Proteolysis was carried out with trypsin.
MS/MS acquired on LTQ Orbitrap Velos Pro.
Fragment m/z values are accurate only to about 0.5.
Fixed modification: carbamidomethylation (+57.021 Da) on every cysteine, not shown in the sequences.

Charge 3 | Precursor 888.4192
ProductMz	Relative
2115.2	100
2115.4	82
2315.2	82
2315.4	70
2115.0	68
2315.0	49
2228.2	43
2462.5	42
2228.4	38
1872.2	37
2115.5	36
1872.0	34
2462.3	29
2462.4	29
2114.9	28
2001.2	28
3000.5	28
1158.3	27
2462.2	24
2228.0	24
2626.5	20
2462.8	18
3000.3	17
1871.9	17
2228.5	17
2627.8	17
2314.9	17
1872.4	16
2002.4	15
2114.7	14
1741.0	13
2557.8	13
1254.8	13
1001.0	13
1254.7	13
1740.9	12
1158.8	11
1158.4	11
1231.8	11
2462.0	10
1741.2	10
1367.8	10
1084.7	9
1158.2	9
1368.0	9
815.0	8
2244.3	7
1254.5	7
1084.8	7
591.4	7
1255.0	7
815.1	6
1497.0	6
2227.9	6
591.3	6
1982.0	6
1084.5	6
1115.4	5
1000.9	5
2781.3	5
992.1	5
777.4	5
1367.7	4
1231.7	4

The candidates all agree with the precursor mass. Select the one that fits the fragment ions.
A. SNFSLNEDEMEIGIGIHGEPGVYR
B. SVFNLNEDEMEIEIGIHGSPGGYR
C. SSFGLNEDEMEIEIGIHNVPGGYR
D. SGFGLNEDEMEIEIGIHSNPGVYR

Candidate A, SNFSLNEDEMEIGIGIHGEPGVYR. How many b and y ions does each candidate match? 15 for A, 2 for B, 3 for C and 4 for D.

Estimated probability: 0.99
Fragment assignments: 591.4 y5; 777.4 y7; 992.1 y18-H2O++; 1001.0 y18++; 1084.7 y10; 1158.3 y21++; 1231.8 y22++; 1254.8 y12; 1367.8 y13; 1497.0 y14; 1872.2 y17; 2001.2 y18; 2002.4 y18 13C; 2115.2 y19; 2228.2 y20; 2315.2 y21; 2462.5 y22